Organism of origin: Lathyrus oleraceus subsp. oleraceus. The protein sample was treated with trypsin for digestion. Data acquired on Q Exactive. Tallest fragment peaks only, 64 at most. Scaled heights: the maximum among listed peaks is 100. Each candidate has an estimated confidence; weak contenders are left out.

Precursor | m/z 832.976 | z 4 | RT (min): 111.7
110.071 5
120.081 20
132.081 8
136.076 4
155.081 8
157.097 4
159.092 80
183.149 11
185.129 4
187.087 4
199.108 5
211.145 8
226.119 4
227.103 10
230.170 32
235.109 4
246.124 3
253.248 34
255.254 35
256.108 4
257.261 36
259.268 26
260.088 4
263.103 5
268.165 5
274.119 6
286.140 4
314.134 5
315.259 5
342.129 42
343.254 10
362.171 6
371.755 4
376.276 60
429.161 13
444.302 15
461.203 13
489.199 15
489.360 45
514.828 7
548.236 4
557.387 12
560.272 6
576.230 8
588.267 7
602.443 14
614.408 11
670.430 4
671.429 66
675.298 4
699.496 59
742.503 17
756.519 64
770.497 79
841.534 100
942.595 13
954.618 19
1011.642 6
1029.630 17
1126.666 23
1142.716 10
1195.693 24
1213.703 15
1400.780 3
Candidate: [TMT6plex]-LTLGGVALGDSWISPEDFVLSWGPLLK[TMT6plex]
Posterior probability: 99%
Could also be: none found
Chemical formula: C152[13C]8H248N32[15N]2O42; Theoretical neutral mass: 3327.8524 Da; Matched intensity: 83%; Backbone bonds with an ion: 19 of 26; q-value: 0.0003; Protein: Carboxypeptidase (KIW84_074534, A0A9D4ZY98); Protein's organism: Pisum sativum; Order not fixed by the main ion series: W12-V19
Labelled peaks: 376.276 [y1]; 489.360 [y2]; 602.443 [y3]; 699.496 [y4]; 756.519 [y5]; 942.595 [y6]; 1029.630 [y7]; 1142.716 [y8]; 343.254 [b1]; 444.302 [b2]; 557.387 [b3]; 614.408 [b4]; 671.429 [b5]; 770.497 [b6]; 841.534 [b7]; 954.618 [b8]; 1011.642 [b9]; 1126.666 [b10]; 1213.703 [b11]; 1195.693 [b11-H2O]; 315.259 [a1]; 742.503 [a6]; 155.081 [GP internal]; 157.097 [GV internal]; 183.149 [PL-CO internal]; 185.129 [AL internal]; 199.108 [PE-CO internal]; 211.145 [PL internal]; 227.103 [PE internal]; 235.109 [DF-CO internal]; 246.124 [SW-CO internal]; 256.108 [SW-H2O internal]; 260.088 [GDS internal]; 263.103 [DF internal]; 268.165 [GPL internal]; 274.119 [SW internal]; 286.140 [LGD internal]; 314.134 [SPE internal]; 342.129 [PED internal]; 362.171 [DFV internal]; 429.161 [SPED internal]; 489.199 [PEDF internal]; 588.267 [PEDFV internal]; 120.081 [imm. F]; 159.092 [imm. W]; 230.170 [tag ion]